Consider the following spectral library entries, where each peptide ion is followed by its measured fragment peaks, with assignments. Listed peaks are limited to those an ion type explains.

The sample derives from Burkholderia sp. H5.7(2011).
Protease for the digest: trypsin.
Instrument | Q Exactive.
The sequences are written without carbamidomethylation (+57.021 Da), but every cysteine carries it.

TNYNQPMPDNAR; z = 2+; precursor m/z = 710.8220
101.072	4	imm. Q
136.076	11	imm. Y
175.120	10	y1
199.072	4	b2-NH3
213.087	9	int PD
216.098	39	b2
243.109	5	int NQ
246.157	4	y2
250.119	4	int NY-CO
278.114	10	int NY
360.199	15	y3
361.151	3	b3-H2O
379.162	9	b3
406.172	4	int YNQ
455.715	4	y8-H2O++
476.179	4	b4-NH3
493.206	6	b4
555.251	5	y5-NH3
572.279	27	y5
604.243	5	b5-NH3
621.264	6	b5
703.318	7	y6
783.346	4	y7-NH3
800.373	100	y7
910.416	3	y8-H2O
911.407	9	y8-NH3
928.426	6	y8
1025.441	3	y9-NH3
1042.480	15	y9
1205.544	7	y10
Probability correct: 99%

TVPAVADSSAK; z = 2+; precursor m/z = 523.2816
74.061	13	a1
84.081	36	imm. K-NH3
129.103	48	y1-H2O
147.113	18	y1
173.129	84	a2
201.123	25	b2
242.150	25	int AVA
268.166	12	int VPA
392.214	16	y4
423.222	100	y9++
454.231	8	int PAVAD
507.240	14	y5
514.275	24	p-H2O++
578.279	37	y6
677.348	58	y7
748.385	43	y8
845.439	56	y9
Probability correct: 99%

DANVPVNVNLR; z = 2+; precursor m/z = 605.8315
86.097	22	imm. L/I
87.056	61	imm. N
88.040	3	a1
159.076	21	a2
169.134	4	int VP-CO
175.119	13	y1
186.087	4	int AN
186.124	19	int NV-CO
187.071	43	b2
197.129	8	int VP
200.139	3	int NL-CO
214.119	3	int NV
228.133	3	int NL
273.120	8	a3
283.103	10	b3-H2O
301.114	84	b3
311.170	5	int NVP
372.185	13	a4
400.183	5	b4
406.240	9	y7++
714.426	4	y6
811.478	100	y7
Probability correct: 99%

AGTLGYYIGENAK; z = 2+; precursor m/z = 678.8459
101.072	6	a2
129.066	6	b2
129.103	49	y1-H2O
136.076	41	imm. Y
147.113	15	y1
159.077	7	int GT
186.088	5	int NA
187.144	24	int TL-CO
197.129	13	int TL-H2O
202.119	6	a3
212.103	41	b3-H2O
215.139	12	int TL
218.150	9	y2
230.114	57	b3
301.116	6	int GEN
315.171	9	y3-NH3
325.188	14	b4-H2O
327.133	5	int YY
332.194	27	y3
334.178	8	int LGY
372.151	7	int GENA
382.210	15	b5-H2O
384.155	12	int GYY
461.238	12	y4
497.240	6	int LGYY
501.235	9	y5-NH3
518.258	73	y5
545.272	12	b6-H2O
631.342	45	y6
794.407	59	y7
957.470	30	y8
1014.491	100	y9
1127.568	12	y10
Probability correct: 99%